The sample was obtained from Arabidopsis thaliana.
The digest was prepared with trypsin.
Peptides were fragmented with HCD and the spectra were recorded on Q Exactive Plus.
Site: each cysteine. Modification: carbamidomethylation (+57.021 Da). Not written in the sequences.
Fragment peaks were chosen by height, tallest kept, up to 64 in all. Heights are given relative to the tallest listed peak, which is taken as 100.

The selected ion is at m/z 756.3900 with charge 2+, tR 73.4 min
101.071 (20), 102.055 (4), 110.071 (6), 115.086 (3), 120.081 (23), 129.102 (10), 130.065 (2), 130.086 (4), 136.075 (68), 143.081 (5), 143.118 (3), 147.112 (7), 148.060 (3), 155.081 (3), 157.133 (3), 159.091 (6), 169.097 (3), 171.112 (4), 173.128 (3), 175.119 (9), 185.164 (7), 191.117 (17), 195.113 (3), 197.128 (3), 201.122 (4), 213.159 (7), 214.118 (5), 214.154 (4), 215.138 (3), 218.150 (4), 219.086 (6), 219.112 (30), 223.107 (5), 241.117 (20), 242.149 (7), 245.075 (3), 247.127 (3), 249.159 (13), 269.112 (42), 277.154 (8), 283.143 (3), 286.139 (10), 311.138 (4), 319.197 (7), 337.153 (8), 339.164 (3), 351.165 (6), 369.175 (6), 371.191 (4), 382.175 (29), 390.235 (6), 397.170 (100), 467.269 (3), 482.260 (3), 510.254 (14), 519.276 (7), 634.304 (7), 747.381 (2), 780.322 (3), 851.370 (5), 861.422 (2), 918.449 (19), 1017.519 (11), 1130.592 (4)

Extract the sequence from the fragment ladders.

In neutral form, the 2+ precursor at m/z 756.3900 has a mass of 1510.765 Da.

y ions in order from the C-terminus, measured from water plus a proton (19.018):
y1 147.112: +128.094 = K
y2 218.150: +71.038 = A
y3 319.197: +101.047 = T
y4 390.235: +71.038 = A
y5 519.276: +129.041 = E
y6 634.304: +115.028 = D
y7 747.381: +113.077 = L/I
y8 861.422: +114.041 = N
y9 918.449: +57.027 = G
y10 1017.519: +99.070 = V
y11 1130.592: +113.073 = L/I
From the last y ion to the whole peptide (MH+): 381.18 = an unresolved gap

b-ion series, N-terminus onward, starting at 1.007 (a proton):
b2 219.112: +218.105 = a gap consistent with A + F
b3 382.175: +163.063 = Y

So far the sequence reads [218.105 Da]YLVGNLDEATAK, with masses in place of the unread parts. Mass does not tell L from I, so L stands for either.

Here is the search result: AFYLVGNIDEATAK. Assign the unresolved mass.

- AF: calculated 218.106, observed 218.105
The whole peptide comes to 1510.767 Da, against 1510.765 measured.

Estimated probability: 99%
Peak annotations: Imm-Y at 136.075, b2 at 219.112, b3 at 382.175, Imm-F at 120.081, y9 at 918.449, a2 at 191.117, y10 at 1017.519, y1-18 at 129.102, y3 at 319.197, y6 at 634.304, y1 at 147.112, y5 at 519.276, y4 at 390.235, y2-17 at 201.122, y2 at 218.150, Imm-E at 102.055, y1-17 at 130.086, y11 at 1130.592, y7 at 747.381, y8 at 861.422